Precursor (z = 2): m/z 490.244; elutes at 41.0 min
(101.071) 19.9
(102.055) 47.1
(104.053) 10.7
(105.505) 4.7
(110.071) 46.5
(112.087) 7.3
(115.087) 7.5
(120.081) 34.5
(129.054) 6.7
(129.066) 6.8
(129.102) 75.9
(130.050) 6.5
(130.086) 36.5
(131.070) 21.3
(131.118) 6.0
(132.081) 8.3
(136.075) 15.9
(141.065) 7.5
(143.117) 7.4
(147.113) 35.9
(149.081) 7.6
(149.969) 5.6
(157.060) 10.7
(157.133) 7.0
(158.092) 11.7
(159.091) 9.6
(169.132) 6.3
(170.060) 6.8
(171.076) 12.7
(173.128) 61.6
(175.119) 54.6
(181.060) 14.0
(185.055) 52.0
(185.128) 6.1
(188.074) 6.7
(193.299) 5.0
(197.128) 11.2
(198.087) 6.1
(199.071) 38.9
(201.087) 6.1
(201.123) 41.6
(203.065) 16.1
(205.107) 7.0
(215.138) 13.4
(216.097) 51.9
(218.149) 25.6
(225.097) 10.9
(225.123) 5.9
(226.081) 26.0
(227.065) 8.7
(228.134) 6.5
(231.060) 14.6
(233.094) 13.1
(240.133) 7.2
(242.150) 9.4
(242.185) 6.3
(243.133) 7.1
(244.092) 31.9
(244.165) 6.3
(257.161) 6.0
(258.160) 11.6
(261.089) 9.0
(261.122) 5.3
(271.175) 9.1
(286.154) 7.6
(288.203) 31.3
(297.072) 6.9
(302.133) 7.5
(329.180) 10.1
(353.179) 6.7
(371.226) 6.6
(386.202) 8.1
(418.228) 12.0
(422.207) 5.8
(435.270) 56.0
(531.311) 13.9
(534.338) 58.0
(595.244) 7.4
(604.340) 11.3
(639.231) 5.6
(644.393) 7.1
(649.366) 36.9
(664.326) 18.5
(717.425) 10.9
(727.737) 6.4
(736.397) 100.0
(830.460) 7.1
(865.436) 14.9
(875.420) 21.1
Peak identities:
- y1+, 175.12
- y2+, 288.20
- y3+, 435.27
- y4+, 534.34
- y5+, 649.37
- y6+, 736.40
- y7+, 865.44
- b2+, 244.09
- y1-NH3+, 158.09
- y2-NH3+, 271.18
- b2-H2O+, 226.08
- b2-NH3+, 227.07
- a2+, 216.10
- int. SDV, 302.13
- immonium E, 102.06
- immonium R-NH3, 112.09
- immonium F, 120.08
Best candidate: NESDVFLR
Confidence in the match: 99%
Modifications: none; Elemental formula: C42H66N12O15; Calculated mass: 978.4771 Da; Intensity explained: 37%; Cleavages seen: 7 of 7

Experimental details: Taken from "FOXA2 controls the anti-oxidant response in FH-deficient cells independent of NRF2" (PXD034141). organism=Mus musculus. Sample conditions: strain: Fh1fl/fl cell line; material: cells; genotype: wild type (Fh1 floxed); time: 48 hours culture; extract: RIME immunoprecipitation, on-bead tryptic digest. Protease used: trypsin. Mass spectrometer: Q Exactive HF. Fragmentation method: HCD.